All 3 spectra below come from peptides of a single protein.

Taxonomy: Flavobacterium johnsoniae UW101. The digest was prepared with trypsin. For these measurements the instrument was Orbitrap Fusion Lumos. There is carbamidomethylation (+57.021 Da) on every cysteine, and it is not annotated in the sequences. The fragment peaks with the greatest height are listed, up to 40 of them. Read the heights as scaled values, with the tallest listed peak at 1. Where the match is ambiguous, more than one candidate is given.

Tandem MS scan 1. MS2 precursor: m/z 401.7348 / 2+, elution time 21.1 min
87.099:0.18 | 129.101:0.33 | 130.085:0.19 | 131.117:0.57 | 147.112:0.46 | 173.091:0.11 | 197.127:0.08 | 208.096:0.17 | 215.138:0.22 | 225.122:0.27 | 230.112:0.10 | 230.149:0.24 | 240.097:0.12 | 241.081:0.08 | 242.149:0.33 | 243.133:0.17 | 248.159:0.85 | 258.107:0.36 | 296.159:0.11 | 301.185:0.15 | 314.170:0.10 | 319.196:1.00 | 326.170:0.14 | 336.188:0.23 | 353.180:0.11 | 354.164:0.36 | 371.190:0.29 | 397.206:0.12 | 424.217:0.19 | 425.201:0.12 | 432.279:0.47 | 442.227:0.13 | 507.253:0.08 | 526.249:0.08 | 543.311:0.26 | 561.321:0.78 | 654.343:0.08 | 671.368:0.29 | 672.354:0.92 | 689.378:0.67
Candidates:
1) IQEIATK: very high, 99%
Marked peaks:
87.099:0.18 unassigned | 129.101:0.33 y1-H2O | 130.085:0.19 y1-NH3 | 131.117:0.57 unassigned | 147.112:0.46 y1 | 173.091:0.11 AT internal | 197.127:0.08 unassigned | 208.096:0.17 unassigned | 215.138:0.22 EI-CO internal | 225.122:0.27 b2-NH3 | 230.112:0.10 QE-CO internal | 230.149:0.24 y2-H2O | 240.097:0.12 QE-H2O internal | 241.081:0.08 unassigned | 242.149:0.33 b2 | 243.133:0.17 EI internal | 248.159:0.85 y2 | 258.107:0.36 QE internal | 296.159:0.11 EIA-H2O internal | 301.185:0.15 y3-H2O | 314.170:0.10 EIA internal | 319.196:1.00 y3 | 326.170:0.14 unassigned | 336.188:0.23 y6-H2O^2 | 353.180:0.11 b3-H2O | 354.164:0.36 b3-NH3 | 371.190:0.29 b3 | 397.206:0.12 unassigned | 424.217:0.19 unassigned | 425.201:0.12 unassigned | 432.279:0.47 y4 | 442.227:0.13 QEIA internal | 507.253:0.08 unassigned | 526.249:0.08 unassigned | 543.311:0.26 y5-H2O | 561.321:0.78 y5 | 654.343:0.08 unassigned | 671.368:0.29 y6-H2O | 672.354:0.92 y6-NH3 | 689.378:0.67 y6

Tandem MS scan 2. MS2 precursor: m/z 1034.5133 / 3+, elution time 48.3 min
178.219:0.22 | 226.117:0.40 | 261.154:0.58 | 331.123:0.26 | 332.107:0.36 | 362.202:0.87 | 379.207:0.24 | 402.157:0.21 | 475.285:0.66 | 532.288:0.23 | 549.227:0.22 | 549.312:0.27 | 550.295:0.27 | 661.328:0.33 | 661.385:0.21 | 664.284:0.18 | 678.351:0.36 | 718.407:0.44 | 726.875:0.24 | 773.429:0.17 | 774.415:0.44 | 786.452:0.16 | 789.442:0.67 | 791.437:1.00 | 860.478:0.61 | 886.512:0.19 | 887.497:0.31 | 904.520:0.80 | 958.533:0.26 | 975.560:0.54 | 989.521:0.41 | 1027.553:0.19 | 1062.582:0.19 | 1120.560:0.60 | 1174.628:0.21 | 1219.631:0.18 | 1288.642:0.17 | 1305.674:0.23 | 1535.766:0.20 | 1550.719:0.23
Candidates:
1) QIHGLELIASENFVSDEVMEAAGSVLTNK: very high, 99%
Marked peaks:
178.219:0.22 unassigned | 226.117:0.40 unassigned | 261.154:0.58 y2 | 331.123:0.26 SEN internal | 332.107:0.36 SDE internal | 362.202:0.87 y3 | 379.207:0.24 b3 | 402.157:0.21 ASEN internal | 475.285:0.66 y4 | 532.288:0.23 b5-NH3 | 549.227:0.22 unassigned | 549.312:0.27 b5 | 550.295:0.27 unassigned | 661.328:0.33 b6-NH3 | 661.385:0.21 y6 | 664.284:0.18 unassigned | 678.351:0.36 b6 | 718.407:0.44 y7 | 726.875:0.24 b13^2 | 773.429:0.17 b7-H2O | 774.415:0.44 b7-NH3 | 786.452:0.16 unassigned | 789.442:0.67 y8 | 791.437:1.00 b7 | 860.478:0.61 y9 | 886.512:0.19 b8-H2O | 887.497:0.31 b8-NH3 | 904.520:0.80 b8 | 958.533:0.26 b9-NH3 | 975.560:0.54 b9 | 989.521:0.41 y10 | 1027.553:0.19 unassigned | 1062.582:0.19 b10 | 1120.560:0.60 y11 | 1174.628:0.21 unassigned | 1219.631:0.18 y12 | 1288.642:0.17 b12-NH3 | 1305.674:0.23 b12 | 1535.766:0.20 unassigned | 1550.719:0.23 y15

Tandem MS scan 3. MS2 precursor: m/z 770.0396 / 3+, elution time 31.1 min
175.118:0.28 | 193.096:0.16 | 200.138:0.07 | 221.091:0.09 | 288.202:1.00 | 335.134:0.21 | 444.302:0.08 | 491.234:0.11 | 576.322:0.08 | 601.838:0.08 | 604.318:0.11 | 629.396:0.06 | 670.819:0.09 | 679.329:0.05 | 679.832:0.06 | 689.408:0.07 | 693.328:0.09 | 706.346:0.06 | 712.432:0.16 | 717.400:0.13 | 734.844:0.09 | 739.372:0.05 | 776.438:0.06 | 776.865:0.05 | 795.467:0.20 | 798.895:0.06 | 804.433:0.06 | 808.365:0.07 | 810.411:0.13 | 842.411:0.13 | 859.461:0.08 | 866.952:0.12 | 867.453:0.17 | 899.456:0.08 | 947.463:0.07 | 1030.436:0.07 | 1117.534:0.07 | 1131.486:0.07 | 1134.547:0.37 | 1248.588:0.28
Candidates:
1) RGYNIISGGTDNHM(+15.99)M(+15.99)LIDLR: very high, 99%
Marked peaks:
175.118:0.28 y1 | 193.096:0.16 GY-CO internal | 200.138:0.07 unassigned | 221.091:0.09 GY internal | 288.202:1.00 y2 | 335.134:0.21 GYN internal | 444.302:0.08 unassigned | 491.234:0.11 b4 | 576.322:0.08 a5 | 601.838:0.08 unassigned | 604.318:0.11 b5 | 629.396:0.06 y5 | 670.819:0.09 unassigned | 679.329:0.05 unassigned | 679.832:0.06 unassigned | 689.408:0.07 a6 | 693.328:0.09 b13^2 | 706.346:0.06 unassigned | 712.432:0.16 y6-CH4SO | 717.400:0.13 b6 | 734.844:0.09 unassigned | 739.372:0.05 unassigned | 776.438:0.06 y6 | 776.865:0.05 unassigned | 795.467:0.20 unassigned | 798.895:0.06 unassigned | 804.433:0.06 b7 | 808.365:0.07 unassigned | 810.411:0.13 unassigned | 842.411:0.13 unassigned | 859.461:0.08 y7-CH4SO | 866.952:0.12 unassigned | 867.453:0.17 unassigned | 899.456:0.08 unassigned | 947.463:0.07 unassigned | 1030.436:0.07 unassigned | 1117.534:0.07 unassigned | 1131.486:0.07 unassigned | 1134.547:0.37 b11 | 1248.588:0.28 b12

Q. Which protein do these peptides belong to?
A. Serine hydroxymethyltransferase (glyA, A5FEF4).

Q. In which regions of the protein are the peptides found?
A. QIHGLELIASENFVSDEVMEAAGSVLTNK (18-46), IQEIATK (151-157), RGYNIISGGTDNHMMLIDLR (311-330).

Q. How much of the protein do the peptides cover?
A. Together they cover 56 out of 424 residues (13%).